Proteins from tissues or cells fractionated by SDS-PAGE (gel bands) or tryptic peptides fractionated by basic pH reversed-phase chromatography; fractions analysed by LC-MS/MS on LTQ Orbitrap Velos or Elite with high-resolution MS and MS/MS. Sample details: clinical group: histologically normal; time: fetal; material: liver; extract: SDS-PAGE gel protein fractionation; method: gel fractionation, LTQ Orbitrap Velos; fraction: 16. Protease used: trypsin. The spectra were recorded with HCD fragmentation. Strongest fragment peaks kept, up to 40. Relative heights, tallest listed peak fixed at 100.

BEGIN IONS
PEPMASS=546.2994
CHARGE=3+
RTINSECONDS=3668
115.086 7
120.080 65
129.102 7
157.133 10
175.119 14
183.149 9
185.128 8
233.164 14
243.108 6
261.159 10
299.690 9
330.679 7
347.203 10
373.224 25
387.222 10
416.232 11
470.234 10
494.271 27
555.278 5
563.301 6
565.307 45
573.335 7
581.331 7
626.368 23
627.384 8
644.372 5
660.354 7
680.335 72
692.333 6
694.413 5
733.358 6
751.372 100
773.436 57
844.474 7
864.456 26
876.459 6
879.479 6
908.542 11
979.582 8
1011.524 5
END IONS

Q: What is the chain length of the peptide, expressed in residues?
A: The peptide has 14 residues.

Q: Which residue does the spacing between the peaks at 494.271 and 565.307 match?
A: A gap of 71.036 fits alanine (A), residue mass 71.037.

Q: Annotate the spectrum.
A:
y1: 175.12
y3: 347.20
y4: 494.27
y5: 565.31
y6: 680.34
y7: 751.37
y8: 864.46
y9: 1011.52
b3: 416.23
b5: 626.37
b6: 773.44
b6^2+: 387.22
y7-H2O: 733.36
internal IA-CO: 157.13
internal IA: 185.13
internal IF-CO: 233.16
internal IF: 261.16
imm. F: 120.08

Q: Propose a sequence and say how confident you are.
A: [+43.0058]-MKLPIFIADAFTAR
Probability correct: 0.99

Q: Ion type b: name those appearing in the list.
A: b3, b5 and b6.

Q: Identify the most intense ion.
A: The peak at m/z 751.372 is y7: the last 7 residues (ADAFTAR), charge 1+.

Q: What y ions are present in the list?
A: y1, y3, y4, y5, y6, y7, y8 and y9.